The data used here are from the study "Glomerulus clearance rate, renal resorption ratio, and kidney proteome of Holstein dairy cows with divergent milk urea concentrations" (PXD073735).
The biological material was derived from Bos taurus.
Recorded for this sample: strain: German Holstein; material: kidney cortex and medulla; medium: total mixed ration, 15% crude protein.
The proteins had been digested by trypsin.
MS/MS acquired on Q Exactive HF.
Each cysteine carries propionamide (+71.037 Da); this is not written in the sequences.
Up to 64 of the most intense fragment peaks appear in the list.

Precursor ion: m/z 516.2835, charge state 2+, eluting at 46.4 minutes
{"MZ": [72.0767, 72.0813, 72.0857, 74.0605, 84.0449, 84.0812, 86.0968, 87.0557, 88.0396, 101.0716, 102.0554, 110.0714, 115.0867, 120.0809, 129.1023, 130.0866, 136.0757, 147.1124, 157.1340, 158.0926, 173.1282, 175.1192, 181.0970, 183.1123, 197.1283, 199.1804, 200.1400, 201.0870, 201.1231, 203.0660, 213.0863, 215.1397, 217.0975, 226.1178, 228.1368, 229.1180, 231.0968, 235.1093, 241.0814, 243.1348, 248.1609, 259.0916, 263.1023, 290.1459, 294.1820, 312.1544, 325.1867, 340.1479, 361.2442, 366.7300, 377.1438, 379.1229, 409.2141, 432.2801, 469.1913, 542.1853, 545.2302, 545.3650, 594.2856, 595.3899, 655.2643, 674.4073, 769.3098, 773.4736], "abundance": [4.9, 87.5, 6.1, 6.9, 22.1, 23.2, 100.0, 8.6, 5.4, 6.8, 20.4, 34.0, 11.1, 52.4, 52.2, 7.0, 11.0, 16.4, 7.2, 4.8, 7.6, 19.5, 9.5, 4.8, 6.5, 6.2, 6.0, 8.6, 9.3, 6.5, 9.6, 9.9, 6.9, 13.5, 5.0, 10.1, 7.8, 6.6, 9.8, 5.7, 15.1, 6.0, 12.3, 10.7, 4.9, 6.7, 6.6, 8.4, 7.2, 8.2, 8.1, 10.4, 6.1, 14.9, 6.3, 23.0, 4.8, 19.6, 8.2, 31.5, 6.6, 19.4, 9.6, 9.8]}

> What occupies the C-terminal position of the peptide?
Lysine [K].

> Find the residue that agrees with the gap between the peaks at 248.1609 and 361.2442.
With a residue mass of 113.0841, leucine or isoleucine (L/I) matches the gap of 113.0833.

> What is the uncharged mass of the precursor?
1030.552 Da, calculated as (m/z − 1.00728) × 2.

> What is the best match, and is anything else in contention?
* EEVELALTK (confidence 99%)

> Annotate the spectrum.
ion	m/z
imm(L/I)	86.0968
imm(V)	72.0813
y1-H2O	129.1023
imm(K-NH3)	84.0812
imm(E-H2O)	84.0449
a1	102.0554
y5	545.3650
y6	674.4073
y1	147.1124
y2	248.1609
y4	432.2801
b2-H2O	241.0814
y7	773.4736
b3-H2O	340.1479
a2	231.0968
y3	361.2442
y1-NH3	130.0866
imm(T)	74.0605
b4-H2O	469.1913
b2	259.0916

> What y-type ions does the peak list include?
y1, y2, y3, y4, y5, y6 and y7.